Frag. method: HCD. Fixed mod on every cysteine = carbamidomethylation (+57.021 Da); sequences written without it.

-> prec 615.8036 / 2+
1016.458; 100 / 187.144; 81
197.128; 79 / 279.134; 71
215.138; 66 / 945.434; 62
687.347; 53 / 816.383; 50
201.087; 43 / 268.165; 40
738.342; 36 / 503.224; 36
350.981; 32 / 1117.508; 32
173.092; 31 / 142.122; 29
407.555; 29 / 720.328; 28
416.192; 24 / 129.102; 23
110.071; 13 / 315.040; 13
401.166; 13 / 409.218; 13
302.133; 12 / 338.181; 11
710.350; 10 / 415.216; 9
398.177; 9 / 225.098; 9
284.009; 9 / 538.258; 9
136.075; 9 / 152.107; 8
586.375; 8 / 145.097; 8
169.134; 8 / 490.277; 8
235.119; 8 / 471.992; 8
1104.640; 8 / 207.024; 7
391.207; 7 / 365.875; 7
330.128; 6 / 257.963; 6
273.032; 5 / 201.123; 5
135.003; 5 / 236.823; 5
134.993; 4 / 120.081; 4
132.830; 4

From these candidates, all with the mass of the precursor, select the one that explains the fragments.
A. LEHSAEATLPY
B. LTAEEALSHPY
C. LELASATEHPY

B, peptide LTAEEALSHPY. Matched b and y ion counts: 4 for A, 10 for B and 3 for C.

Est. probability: 0.99
Interpreted peaks: 110.071 imm H; 136.075 imm Y; 145.097 internal TA-CO; 173.092 internal TA; 187.144 a2; 197.128 b2-H2O; 201.087 internal AE; 201.123 internal LS; 215.138 b2; 225.098 internal SH; 235.119 internal HP; 268.165 b3-H2O; 279.134 y2; 302.133 internal TAE; 330.128 internal AEE; 338.181 internal LSH; 401.166 internal AEEA; 409.218 internal ALSH; 415.216 b4; 416.192 y3; 503.224 y4; 687.347 y6; 816.383 y7; 945.434 y8; 1016.458 y9; 1117.508 y10